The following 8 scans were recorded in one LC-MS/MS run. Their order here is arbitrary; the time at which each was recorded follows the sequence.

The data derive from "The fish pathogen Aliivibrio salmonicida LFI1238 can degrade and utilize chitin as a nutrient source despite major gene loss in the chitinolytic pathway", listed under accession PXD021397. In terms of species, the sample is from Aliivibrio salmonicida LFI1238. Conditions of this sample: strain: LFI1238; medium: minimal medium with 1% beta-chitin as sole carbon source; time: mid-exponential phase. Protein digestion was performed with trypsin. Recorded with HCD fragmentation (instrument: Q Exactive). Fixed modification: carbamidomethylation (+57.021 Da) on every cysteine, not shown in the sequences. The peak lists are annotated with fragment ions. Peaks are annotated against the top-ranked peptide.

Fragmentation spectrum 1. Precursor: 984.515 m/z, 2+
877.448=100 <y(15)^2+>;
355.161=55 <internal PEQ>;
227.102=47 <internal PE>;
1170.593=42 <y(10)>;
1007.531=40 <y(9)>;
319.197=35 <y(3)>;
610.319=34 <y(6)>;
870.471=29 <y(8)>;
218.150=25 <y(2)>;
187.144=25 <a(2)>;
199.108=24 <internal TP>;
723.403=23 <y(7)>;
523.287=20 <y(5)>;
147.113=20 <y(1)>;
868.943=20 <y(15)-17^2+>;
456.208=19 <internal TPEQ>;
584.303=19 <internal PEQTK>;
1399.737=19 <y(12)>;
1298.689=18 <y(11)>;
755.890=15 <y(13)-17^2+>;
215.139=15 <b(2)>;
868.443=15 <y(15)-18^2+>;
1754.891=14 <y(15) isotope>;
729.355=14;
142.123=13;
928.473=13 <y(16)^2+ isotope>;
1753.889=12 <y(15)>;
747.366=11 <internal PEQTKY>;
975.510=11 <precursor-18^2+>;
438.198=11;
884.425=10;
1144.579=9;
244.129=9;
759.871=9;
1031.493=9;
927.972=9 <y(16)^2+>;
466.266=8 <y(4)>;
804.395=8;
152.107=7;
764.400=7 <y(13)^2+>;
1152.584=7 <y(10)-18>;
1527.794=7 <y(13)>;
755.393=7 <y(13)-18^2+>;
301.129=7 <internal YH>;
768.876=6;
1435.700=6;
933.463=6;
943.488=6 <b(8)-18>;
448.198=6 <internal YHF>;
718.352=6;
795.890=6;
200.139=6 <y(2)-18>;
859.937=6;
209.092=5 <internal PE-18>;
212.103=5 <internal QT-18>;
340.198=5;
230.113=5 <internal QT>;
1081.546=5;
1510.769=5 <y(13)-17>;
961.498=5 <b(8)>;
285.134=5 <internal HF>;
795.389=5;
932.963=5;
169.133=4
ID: LTPEQTKYHFLSGFTAK
Posterior probability: 0.99
tR = 26.7 min

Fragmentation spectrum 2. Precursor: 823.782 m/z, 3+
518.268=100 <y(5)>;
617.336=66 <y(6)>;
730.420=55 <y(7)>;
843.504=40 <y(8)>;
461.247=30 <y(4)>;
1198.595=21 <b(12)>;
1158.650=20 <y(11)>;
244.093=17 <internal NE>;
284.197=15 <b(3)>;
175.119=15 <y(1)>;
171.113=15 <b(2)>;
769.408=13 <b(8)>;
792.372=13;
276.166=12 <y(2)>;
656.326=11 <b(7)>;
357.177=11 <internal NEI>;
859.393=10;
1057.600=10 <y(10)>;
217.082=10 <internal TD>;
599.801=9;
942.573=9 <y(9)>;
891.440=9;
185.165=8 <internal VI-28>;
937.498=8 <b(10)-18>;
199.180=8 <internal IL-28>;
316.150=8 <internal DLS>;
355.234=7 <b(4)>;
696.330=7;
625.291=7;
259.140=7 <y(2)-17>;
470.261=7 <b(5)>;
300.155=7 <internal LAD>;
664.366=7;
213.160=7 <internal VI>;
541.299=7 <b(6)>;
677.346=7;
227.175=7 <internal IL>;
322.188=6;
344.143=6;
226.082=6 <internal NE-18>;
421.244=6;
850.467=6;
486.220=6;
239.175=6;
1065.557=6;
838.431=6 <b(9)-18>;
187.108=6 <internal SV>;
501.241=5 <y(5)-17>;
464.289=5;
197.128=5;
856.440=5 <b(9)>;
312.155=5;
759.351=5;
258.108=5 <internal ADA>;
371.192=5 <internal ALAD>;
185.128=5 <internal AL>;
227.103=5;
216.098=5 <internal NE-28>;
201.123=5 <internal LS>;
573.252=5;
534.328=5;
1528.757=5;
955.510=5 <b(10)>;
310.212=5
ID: VALADADLSVNEITDVILVGGQTR
Posterior probability: 0.99
tR = 66.1 min

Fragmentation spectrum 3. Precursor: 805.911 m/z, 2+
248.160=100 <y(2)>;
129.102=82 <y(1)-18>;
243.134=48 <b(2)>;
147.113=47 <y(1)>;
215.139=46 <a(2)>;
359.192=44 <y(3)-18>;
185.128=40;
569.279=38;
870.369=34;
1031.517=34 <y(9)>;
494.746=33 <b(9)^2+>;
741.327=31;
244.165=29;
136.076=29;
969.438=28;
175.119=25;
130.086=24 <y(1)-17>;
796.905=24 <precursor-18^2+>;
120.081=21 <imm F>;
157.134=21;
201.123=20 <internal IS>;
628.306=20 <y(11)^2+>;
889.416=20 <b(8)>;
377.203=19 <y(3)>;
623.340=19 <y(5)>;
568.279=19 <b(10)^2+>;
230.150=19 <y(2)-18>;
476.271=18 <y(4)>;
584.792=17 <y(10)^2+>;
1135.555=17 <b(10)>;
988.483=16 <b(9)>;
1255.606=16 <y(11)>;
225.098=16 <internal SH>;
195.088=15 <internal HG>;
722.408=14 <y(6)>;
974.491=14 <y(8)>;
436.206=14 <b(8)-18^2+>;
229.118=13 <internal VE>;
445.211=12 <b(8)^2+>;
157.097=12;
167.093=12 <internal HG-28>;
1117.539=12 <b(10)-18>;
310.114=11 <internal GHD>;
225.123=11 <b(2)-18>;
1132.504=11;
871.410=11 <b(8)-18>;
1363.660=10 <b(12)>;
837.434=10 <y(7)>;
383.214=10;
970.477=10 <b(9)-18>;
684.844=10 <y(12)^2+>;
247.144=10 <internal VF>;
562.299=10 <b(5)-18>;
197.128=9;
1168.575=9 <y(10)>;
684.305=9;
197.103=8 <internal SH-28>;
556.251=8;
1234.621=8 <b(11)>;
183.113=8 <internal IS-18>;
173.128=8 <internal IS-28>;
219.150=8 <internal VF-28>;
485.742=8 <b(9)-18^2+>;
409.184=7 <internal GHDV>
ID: ELISHGHDVFVETK
Posterior probability: 0.99
tR = 19.8 min

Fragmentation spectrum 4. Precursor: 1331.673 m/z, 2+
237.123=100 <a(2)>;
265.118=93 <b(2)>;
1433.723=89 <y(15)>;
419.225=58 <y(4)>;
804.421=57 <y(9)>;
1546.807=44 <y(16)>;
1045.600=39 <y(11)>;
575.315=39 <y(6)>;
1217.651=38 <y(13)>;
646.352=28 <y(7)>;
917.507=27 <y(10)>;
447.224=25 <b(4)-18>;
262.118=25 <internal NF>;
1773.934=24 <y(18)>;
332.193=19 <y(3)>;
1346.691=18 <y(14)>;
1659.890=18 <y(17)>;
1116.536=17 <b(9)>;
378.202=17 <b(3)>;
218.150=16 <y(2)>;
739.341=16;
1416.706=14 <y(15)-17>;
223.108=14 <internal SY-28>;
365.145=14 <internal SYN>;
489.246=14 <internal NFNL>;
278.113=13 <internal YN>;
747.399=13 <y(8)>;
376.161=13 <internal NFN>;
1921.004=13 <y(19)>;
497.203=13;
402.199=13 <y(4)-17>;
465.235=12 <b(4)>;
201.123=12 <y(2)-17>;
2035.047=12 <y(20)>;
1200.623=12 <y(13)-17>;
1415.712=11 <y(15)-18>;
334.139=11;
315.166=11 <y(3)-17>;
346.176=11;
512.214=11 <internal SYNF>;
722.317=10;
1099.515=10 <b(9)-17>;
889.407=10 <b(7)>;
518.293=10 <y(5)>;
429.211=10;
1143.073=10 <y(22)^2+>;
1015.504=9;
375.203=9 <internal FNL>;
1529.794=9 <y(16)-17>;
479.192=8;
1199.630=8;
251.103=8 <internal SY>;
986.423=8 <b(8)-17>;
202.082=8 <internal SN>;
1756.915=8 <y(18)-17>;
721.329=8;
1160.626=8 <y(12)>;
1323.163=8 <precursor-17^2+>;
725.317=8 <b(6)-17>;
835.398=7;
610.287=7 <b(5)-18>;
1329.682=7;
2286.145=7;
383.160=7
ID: TYISYNFNLISEGDKLGTAGVSNAK
Posterior probability: 0.99
tR = 42.2 min

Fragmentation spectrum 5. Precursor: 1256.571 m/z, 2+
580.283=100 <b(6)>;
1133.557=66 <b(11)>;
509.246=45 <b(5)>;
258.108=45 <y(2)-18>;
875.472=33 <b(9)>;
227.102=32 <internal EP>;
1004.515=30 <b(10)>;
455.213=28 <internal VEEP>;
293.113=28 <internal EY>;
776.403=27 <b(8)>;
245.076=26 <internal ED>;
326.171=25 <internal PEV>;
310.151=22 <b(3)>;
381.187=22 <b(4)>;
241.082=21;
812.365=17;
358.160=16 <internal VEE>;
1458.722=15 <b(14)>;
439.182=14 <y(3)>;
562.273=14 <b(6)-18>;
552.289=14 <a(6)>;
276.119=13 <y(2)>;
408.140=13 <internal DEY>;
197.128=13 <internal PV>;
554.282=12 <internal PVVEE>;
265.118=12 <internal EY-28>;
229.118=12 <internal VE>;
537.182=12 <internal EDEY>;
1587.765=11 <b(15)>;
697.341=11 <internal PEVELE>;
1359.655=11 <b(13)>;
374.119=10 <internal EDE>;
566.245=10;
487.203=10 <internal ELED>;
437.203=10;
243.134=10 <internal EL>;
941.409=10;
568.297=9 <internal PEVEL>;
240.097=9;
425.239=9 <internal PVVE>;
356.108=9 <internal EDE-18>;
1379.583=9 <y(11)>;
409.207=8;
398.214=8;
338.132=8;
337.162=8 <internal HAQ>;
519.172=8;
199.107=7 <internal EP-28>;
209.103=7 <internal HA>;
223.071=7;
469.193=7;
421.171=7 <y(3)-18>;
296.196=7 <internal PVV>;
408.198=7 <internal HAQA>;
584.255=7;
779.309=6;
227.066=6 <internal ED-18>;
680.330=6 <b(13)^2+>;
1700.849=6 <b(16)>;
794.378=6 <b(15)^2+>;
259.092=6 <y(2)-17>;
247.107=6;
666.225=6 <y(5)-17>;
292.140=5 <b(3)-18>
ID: ATHAQAPVVEEPEVELEDEYEQ
Posterior probability: 0.99
tR = 37.3 min

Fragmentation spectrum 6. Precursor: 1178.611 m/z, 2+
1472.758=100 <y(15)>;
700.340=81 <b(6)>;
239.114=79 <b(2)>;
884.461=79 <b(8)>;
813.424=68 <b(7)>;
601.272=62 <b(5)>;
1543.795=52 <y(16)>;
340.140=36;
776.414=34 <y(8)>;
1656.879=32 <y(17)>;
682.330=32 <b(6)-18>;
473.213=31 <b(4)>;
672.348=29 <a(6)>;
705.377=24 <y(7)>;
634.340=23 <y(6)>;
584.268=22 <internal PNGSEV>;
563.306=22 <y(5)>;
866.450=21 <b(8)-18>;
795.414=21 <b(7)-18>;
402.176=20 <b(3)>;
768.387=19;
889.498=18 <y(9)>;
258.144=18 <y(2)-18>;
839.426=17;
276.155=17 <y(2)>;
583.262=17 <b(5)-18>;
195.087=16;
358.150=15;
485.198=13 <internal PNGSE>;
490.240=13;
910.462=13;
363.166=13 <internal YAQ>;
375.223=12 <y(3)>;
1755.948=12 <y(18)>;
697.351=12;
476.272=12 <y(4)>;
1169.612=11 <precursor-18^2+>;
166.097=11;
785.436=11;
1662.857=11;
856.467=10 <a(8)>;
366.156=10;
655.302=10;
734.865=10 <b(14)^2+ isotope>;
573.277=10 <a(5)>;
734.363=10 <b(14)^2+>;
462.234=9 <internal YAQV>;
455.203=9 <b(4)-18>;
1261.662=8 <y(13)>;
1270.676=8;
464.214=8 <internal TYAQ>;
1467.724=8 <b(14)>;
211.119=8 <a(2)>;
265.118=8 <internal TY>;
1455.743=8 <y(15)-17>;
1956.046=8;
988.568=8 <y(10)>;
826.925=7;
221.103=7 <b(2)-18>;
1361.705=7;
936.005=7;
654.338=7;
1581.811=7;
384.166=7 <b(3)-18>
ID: HTYAQVIAPNGSEVIAAASTVEK
Posterior probability: 0.99
tR = 34.9 min

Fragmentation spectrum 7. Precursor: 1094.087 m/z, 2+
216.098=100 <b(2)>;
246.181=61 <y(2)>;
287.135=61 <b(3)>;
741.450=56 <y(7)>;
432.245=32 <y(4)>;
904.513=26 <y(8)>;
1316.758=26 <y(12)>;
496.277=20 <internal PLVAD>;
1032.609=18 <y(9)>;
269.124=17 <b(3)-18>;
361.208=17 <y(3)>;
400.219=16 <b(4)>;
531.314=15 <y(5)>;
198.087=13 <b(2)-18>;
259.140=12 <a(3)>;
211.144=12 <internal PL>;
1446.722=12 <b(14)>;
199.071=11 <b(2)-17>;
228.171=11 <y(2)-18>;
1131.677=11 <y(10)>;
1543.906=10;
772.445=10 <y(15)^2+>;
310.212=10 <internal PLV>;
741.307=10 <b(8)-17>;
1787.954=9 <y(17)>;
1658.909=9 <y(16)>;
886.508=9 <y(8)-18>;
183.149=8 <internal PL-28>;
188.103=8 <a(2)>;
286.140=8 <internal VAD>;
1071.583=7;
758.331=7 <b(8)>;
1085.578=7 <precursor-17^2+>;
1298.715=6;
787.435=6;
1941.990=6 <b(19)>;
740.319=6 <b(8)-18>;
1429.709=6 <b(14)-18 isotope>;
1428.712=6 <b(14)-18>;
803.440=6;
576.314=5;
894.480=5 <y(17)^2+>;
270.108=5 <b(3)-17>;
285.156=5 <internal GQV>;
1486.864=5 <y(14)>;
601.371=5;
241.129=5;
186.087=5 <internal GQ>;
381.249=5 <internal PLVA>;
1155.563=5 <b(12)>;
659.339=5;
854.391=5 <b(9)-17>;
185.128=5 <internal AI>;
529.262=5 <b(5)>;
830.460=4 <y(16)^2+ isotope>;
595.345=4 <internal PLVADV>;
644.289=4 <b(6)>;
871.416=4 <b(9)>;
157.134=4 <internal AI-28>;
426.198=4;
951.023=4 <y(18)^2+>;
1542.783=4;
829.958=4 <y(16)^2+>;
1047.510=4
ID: NTAIEDGGIGQVKYPLVADVK
Posterior probability: 0.99
tR = 35.5 min

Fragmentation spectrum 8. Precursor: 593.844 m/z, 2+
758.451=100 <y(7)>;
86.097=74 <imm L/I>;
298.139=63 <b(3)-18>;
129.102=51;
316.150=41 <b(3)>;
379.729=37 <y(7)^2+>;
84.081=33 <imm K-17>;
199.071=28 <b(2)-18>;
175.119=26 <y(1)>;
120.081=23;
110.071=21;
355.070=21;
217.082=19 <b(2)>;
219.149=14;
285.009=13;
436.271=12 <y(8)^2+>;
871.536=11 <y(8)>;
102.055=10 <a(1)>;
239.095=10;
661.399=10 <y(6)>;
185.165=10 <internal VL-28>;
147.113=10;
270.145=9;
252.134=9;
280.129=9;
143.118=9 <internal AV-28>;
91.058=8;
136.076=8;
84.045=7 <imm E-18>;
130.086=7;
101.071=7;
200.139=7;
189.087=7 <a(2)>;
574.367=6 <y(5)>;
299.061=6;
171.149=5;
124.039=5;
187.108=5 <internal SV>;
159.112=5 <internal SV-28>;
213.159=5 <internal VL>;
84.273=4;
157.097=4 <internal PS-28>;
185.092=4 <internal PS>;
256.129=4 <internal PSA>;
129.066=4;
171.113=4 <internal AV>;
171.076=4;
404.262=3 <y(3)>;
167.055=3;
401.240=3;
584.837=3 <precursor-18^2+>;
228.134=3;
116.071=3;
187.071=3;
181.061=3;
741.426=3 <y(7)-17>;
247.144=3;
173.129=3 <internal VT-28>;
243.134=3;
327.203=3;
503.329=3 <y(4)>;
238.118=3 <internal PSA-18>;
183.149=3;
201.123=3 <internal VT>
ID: ESVLPSAVTKR
Posterior probability: 0.99
tR = 17.7 min